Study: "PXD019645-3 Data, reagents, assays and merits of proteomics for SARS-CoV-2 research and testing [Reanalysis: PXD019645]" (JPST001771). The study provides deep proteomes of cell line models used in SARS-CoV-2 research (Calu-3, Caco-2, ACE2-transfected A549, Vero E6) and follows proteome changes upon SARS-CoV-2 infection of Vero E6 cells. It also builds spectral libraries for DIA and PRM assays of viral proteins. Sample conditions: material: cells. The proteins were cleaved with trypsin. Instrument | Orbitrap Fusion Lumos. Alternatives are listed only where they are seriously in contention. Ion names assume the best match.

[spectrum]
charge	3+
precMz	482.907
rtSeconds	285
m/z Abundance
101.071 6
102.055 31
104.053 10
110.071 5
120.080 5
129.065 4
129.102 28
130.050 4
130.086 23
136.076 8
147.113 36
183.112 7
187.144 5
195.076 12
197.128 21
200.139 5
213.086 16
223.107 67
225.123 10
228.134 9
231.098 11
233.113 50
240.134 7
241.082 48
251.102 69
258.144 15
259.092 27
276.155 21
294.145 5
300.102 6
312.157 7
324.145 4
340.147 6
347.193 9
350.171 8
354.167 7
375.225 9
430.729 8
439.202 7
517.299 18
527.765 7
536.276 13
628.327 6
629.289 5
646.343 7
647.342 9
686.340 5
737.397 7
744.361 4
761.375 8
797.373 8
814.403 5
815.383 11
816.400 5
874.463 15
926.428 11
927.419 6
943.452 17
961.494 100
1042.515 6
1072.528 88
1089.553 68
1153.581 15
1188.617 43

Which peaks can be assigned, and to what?
y1 +K = 147.113, y2 +E = 276.155, y3 +A = 347.193, y6 +REE = 761.375, y7 +L = 874.463, y8 +S = 961.494, y9 +Q = 1089.553, y10 +V = 1188.617, b2 +EE = 259.092, b6 = 686.340, y1-H2O = 129.102, y1-NH3 = 130.086, y2-H2O = 258.144, y9-NH3 = 1072.528, y9-H2O++ = 536.276, b2-H2O = 241.082, b3-H2O = 340.147, a1 = 102.055, a2 = 231.098, VQ-CO internal = 200.139, VQ internal = 228.134, Imm-Q = 101.071

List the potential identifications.
1. EEVQSLREEAEK: very high, 99%

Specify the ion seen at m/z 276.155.
The ion at m/z 276.155 is y2, corresponding to the last 2 residues (EK), charge 1+.